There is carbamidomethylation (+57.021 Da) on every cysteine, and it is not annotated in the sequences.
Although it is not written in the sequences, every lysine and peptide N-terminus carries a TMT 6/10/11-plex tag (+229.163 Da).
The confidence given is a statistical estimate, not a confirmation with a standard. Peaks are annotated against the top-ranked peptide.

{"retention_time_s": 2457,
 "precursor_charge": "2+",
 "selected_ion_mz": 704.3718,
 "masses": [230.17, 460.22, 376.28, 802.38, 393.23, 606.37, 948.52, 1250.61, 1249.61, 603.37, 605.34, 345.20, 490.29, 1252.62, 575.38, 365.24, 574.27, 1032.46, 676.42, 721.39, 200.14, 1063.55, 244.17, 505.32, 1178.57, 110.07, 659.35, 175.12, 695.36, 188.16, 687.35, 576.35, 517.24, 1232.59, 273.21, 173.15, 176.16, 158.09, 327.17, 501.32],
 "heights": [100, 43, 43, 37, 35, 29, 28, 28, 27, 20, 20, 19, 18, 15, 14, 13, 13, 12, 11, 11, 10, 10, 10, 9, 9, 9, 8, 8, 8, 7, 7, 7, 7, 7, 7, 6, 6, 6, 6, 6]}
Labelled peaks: 376.28 [y1+]; 505.32 [y2+]; 606.37 [y3+]; 721.39 [y4+]; 948.52 [y7+]; 1063.55 [y8+]; 345.20 [b1+]; 460.22 [b2+]; 517.24 [b3+]; 574.27 [b4+]; 687.35 [b5+]; 802.38 [b6+]; 1032.46 [b8+]; 659.35 [a5+]; 695.36 [p-H2O++]; 230.17 [whole tag]
Candidate: DN(+0.98)GGIDTEK - 99%
Modified residues: deamidation on N2 | Matched intensity: 56% | Cleavages seen: 8 of 8 | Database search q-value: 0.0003

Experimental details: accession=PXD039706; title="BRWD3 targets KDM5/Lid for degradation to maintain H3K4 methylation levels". Source organism: Drosophila melanogaster. The sample: material: embryos; time: 18-24 h after egg laying; extract: anti-HA immunoprecipitation; mixed conditions: BRWD3-HA IP and Oregon-R control IP, 3 replicates each. Digestion protease: trypsin. Instrument = Orbitrap Fusion; fragmentation = HCD.